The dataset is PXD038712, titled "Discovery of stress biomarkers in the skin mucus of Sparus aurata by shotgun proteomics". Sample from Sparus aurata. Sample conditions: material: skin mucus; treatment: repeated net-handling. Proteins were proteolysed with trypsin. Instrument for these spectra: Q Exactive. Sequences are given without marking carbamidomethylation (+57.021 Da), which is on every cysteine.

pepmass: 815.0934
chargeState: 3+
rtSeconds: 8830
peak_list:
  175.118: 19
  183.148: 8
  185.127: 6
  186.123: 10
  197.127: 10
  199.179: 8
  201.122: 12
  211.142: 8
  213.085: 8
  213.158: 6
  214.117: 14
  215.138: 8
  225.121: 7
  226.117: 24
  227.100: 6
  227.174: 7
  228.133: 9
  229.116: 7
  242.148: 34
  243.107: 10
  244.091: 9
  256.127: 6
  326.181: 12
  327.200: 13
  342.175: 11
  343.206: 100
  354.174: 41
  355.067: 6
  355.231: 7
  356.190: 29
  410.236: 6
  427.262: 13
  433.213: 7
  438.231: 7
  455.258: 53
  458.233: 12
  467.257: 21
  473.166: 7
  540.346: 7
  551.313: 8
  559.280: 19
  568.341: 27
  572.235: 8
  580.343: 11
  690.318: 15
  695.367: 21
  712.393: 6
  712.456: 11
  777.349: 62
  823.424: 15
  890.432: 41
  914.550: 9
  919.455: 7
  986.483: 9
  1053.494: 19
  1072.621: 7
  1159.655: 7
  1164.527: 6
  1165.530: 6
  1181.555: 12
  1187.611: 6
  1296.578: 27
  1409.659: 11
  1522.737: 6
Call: IQNVIPQQLLDQYLSMTDPAR
Probability correct: 50%
Lower-ranked matches: LQNVIPQQLLDQYLSMTDPAR, probability 50%
Neutral mass: 2442.258 Da
Labelled peaks, taking the likeliest candidate: 175.12 -> y1 | 343.21 -> y3 | 458.23 -> y4 | 559.28 -> y5 | 690.32 -> y6 | 777.35 -> y7 | 890.43 -> y8 | 1053.49 -> y9 | 1181.56 -> y10 | 1296.58 -> y11 | 1409.66 -> y12 | 1522.74 -> y13 | 242.15 -> b2 | 356.19 -> b3 | 455.26 -> b4 | 568.34 -> b5 | 326.18 -> y3-NH3 | 1164.53 -> y10-NH3 | 986.48 -> y17-NH3++ | 225.12 -> b2-NH3 | 438.23 -> b4-NH3 | 551.31 -> b5-NH3 | 427.26 -> a4 | 540.35 -> a5 | 183.15 -> internal IP-CO | 186.12 -> internal NV-CO | 199.18 -> internal LL-CO | 201.12 -> internal LS | 211.14 -> internal IP | 213.09 -> internal DP | 213.16 -> internal VI | 214.12 -> internal NV | 226.12 -> internal PQ | 227.17 -> internal LL | 229.12 -> internal LD | 243.11 -> internal QN | 244.09 -> internal DQ | 327.20 -> internal NVI | 342.18 -> internal QNV | 354.17 -> internal PQQ | 355.23 -> internal QLL | 467.26 -> internal IPQQ | 580.34 -> internal PQQLL | 695.37 -> internal PQQLLD | 1165.53 -> y10-NH3 isotope
Probable second peptide in the scan: ALPDMEVVGLNFSSATTPELLLK, charge 3, m/z 815.77; its peaks: 185.13 -> b2 | 712.46 -> y6 | 914.55 -> y8 | 1072.62 -> y10 | 1159.66 -> y11